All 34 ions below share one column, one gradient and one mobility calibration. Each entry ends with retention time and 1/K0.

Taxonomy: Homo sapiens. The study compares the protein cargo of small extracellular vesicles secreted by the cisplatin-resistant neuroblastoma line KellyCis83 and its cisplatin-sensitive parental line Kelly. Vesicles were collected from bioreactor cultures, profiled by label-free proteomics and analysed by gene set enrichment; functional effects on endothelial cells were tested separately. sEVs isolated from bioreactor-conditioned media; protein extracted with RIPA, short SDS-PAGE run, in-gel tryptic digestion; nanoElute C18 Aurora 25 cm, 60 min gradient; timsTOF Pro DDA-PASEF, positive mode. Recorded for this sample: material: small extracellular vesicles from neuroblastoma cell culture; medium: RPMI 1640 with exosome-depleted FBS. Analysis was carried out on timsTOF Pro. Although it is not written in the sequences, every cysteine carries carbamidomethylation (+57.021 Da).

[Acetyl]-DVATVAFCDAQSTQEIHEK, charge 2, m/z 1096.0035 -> 1/K0 1.337, RT 40.1 min
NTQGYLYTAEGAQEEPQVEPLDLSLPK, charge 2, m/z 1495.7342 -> 1/K0 1.369, RT 46.3 min
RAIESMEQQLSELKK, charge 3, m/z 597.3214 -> 1/K0 0.844, RT 25.6 min
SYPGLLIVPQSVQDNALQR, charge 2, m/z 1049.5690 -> 1/K0 1.203, RT 44.7 min
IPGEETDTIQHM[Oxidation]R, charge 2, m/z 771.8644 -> 1/K0 1.016, RT 13.6 min
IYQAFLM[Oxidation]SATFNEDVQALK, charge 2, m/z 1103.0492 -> 1/K0 1.226, RT 45.8 min
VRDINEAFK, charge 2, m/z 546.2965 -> 1/K0 0.892, RT 14.9 min
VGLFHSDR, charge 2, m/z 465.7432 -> 1/K0 0.812, RT 14.3 min
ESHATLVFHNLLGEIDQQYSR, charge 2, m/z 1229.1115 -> 1/K0 1.323, RT 43.2 min
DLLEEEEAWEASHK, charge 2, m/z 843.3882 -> 1/K0 1.122, RT 33.8 min
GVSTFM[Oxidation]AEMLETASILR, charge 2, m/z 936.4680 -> 1/K0 1.155, RT 52.5 min
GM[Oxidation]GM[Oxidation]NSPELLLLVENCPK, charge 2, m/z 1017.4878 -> 1/K0 1.172, RT 43.9 min
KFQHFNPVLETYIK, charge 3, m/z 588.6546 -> 1/K0 0.856, RT 30.5 min
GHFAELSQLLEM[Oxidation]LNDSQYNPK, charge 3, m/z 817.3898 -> 1/K0 0.960, RT 48.9 min
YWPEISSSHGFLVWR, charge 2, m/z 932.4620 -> 1/K0 1.142, RT 45.8 min
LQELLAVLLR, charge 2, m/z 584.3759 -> 1/K0 0.921, RT 52.8 min
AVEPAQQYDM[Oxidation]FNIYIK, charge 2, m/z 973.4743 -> 1/K0 1.155, RT 39.4 min
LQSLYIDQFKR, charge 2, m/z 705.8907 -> 1/K0 1.028, RT 28.4 min
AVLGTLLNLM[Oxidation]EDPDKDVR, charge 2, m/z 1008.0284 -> 1/K0 1.252, RT 39.9 min
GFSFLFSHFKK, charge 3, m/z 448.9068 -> 1/K0 0.743, RT 34.1 min
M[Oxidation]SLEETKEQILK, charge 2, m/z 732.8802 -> 1/K0 1.022, RT 21.5 min
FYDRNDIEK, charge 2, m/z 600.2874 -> 1/K0 0.922, RT 13.1 min
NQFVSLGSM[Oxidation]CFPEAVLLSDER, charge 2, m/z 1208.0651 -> 1/K0 1.266, RT 49.7 min
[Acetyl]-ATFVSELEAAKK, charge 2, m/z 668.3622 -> 1/K0 0.993, RT 41.1 min
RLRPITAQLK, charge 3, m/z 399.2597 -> 1/K0 0.767, RT 13.2 min
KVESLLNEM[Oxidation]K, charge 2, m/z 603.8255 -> 1/K0 0.920, RT 14.5 min
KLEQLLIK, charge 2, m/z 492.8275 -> 1/K0 0.855, RT 22.6 min
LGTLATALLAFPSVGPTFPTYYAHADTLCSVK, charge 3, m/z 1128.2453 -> 1/K0 1.123, RT 57.4 min
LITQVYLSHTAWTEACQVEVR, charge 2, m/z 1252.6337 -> 1/K0 1.309, RT 39.9 min
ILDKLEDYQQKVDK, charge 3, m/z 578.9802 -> 1/K0 0.831, RT 22.2 min
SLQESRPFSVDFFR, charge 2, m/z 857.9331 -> 1/K0 1.101, RT 39.0 min
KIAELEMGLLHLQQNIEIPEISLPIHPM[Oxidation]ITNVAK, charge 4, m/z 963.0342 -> 1/K0 1.159, RT 54.3 min
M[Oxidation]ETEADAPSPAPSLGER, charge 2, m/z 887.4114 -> 1/K0 1.059, RT 20.8 min
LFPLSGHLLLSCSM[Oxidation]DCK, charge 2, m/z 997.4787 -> 1/K0 1.231, RT 39.9 min